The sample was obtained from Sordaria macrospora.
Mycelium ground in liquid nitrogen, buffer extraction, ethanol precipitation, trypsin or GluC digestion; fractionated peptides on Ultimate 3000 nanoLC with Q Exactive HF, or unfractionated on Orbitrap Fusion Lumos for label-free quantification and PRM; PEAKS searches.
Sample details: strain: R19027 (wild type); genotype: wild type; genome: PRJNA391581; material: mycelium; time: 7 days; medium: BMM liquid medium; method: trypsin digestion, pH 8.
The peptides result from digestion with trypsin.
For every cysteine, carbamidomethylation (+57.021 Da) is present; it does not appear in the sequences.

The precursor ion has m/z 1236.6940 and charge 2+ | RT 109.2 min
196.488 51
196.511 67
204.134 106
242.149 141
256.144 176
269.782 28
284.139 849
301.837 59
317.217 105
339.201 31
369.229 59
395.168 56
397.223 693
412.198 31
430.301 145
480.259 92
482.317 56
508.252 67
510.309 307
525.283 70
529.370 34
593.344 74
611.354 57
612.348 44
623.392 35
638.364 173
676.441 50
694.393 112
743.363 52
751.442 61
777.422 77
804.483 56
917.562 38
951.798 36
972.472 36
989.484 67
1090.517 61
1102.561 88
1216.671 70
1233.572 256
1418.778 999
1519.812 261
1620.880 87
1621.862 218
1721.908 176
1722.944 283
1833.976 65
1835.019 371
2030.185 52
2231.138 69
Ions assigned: 204.13 y2, 317.22 y3, 430.30 y4, 529.37 y5, 676.44 y6, 804.48 y7, 1418.78 y13, 1519.81 y14, 1620.88 y15, 1721.91 y16, 1835.02 y17, 242.15 b2, 339.20 b3, 525.28 b4, 638.36 b5, 751.44 b6, 508.25 b4-NH3, 256.14 PW-CO internal, 284.14 PW internal, 397.22 PWI internal, 412.20 QPW internal, 510.31 PWIL internal, 611.35 PWILT internal
Peptide matches:
1) IQPWILTTTPDSTTLQFVLIGK, probability 99%
PTMs: none
Formula: C116H186N26O33
Matched intensity: 70%
Bonds covered: 14 of 21
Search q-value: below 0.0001
Source protein: Vacuolar protein sorting/targeting protein 10 (SMACR_04327, A0A8S9A505)
Protein positions: 512-533
Precursor neutral mass: 2471.373 Da